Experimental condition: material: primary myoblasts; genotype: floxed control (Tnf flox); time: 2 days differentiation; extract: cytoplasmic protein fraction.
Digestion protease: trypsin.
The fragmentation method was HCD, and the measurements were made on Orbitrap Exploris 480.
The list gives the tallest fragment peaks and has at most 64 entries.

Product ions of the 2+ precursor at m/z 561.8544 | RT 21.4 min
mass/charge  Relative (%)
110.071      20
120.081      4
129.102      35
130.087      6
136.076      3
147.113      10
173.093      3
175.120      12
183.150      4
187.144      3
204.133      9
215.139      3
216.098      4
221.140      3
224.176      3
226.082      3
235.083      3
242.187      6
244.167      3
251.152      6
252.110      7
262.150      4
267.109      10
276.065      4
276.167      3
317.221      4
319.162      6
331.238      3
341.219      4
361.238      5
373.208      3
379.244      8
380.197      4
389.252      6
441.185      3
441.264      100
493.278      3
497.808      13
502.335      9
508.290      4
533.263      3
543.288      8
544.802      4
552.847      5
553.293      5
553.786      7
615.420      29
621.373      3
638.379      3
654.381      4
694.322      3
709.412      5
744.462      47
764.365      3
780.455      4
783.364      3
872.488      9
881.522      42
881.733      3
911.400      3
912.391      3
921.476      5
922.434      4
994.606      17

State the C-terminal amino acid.
Arginine, written R.

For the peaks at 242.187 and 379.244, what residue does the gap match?
Measured gap 137.057 versus residue mass 137.059: a match to histidine (H).

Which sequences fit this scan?
  KLHELIITR (high, 99%)

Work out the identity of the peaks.
Imm-H (110.071), y1 (175.120), internal-IT-28 (187.144), internal-IT (215.139), b2-18 (224.176), b2 (242.187), internal-LH (251.152), internal-HE (267.109), y2 (276.167), b3-18 (361.238), b3 (379.244), y3 (389.252), y7^2 (441.264), internal-LHEL (493.278), y8^2 (497.808), y4 (502.335), b4 (508.290), prec-18^2 (552.847), y5 (615.420), b5 (621.373), y6 (744.462), y7 (881.522), y8 (994.606)